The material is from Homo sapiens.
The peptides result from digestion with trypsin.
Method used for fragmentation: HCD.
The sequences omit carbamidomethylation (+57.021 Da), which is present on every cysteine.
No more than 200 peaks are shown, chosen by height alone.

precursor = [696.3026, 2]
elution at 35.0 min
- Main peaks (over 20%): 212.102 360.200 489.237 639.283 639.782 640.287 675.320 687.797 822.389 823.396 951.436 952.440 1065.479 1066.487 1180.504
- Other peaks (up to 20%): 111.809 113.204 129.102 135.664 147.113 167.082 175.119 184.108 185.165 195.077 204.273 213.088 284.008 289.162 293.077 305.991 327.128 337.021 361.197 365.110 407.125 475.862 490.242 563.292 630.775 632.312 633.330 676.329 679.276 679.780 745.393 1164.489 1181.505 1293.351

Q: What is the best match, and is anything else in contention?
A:
1. NPN[+0.9840]NEFWEANR: 99%

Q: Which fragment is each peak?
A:
y_1	175.119
y_2	289.162
y_3	360.200
y_4	489.237
y_5	675.320
y_6	822.389
y_7	951.436
y_8	1065.479
y_9	1180.504
y_10^2+	639.283
b_2	212.102
b_3	327.128
y_10-NH3^2+	630.775
b_2-NH3	195.077
a_2	184.108
prec-NH3^2+	687.797
internal PN[+0.9840]	213.088
y_4 isotope	490.242
y_10^2+ isotope	639.782
y_10^2+ 2nd isotope	640.287
y_5 isotope	676.329
y_6 isotope	823.396
y_7 isotope	952.440
y_8 isotope	1066.487
y_9 isotope	1181.505

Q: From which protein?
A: U2 small nuclear ribonucleoprotein auxiliary factor 35 kDa subunit-related protein 1 (ZRSR2P1, Q15695), residues 339 to 349 (shared; other genes: 1).

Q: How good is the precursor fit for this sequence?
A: Error in ppm: +0.3 (calculated m/z 696.3024).

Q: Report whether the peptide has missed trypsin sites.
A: No, none.

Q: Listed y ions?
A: y1, y2, y3, y4, y5, y6, y7, y8, y9 and y10.